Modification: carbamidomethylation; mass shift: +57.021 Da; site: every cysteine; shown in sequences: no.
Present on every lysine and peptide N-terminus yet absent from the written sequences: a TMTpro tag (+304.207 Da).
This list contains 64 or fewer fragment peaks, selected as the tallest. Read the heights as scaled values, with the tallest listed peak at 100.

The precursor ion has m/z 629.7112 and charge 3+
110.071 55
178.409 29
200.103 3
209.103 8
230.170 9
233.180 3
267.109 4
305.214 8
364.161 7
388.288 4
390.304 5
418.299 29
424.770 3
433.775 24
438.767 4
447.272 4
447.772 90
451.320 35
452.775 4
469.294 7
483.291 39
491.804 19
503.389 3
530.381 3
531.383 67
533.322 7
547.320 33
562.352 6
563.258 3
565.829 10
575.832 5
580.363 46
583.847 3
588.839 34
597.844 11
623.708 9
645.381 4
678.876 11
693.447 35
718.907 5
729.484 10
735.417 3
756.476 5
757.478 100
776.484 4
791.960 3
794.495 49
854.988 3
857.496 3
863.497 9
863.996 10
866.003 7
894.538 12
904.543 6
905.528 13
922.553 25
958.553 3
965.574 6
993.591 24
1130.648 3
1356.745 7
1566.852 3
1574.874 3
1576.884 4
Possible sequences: {"LLPEHAQTLEK": "confident"}
PTMs: only the fixed ones; Chemical formula: C73[13C]14H145N17[15N]4O24; Precursor mass error: -0.3 ppm; Explained intensity: 83%; Bonds covered: 9 of 10; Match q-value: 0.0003; From protein: 40-kDa huntingtin-associated protein (F8A1, P23610); Position in protein: 287-297; Neutral mass: 1886.112 Da
Labelled peaks: y1 (451.320) | y2 (580.363) | y3 (693.447) | y4 (794.495) | y5 (922.553) | y6 (993.591) | y7 (1130.648) | y7^2 (565.829) | y9 (1356.745) | y9^2 (678.876) | y10^2 (735.417) | b1 (418.299) | b2 (531.383) | b4 (757.478) | b5 (894.538) | b5^2 (447.772) | b6 (965.574) | b6^2 (483.291) | b7^2 (547.320) | b8^2 (597.844) | b10^2 (718.907) | y2-H2O (562.352) | y4-H2O (776.484) | y5-H2O (904.543) | y5-NH3 (905.528) | y5-H2O^2 (452.775) | b5-H2O^2 (438.767) | b8-H2O^2 (588.839) | b9-H2O^2 (645.381) | a1 (390.304) | a2 (503.389) | a4 (729.484) | precursor-H2O^3 (623.708) | int(AQ) (200.103) | int(HA) (209.103) | int(EH) (267.109) | int(PEH) (364.161) | int(PEHAQ) (563.258) | H immonium (110.071) | tag ion (305.214)

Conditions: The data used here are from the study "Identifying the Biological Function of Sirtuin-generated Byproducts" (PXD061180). Sample: Homo sapiens. Sample details: strain: HCT116; material: cell lysate; extract: soluble fraction after 48-58 °C heat gradient; multiplexed treatments: water control, O-acetyl-ADP-ribose, ADP-ribose, nicotinamide, NAD, AMP (1 mM each). Proteolytic enzyme: trypsin. Acquired on Orbitrap Fusion Lumos with HCD.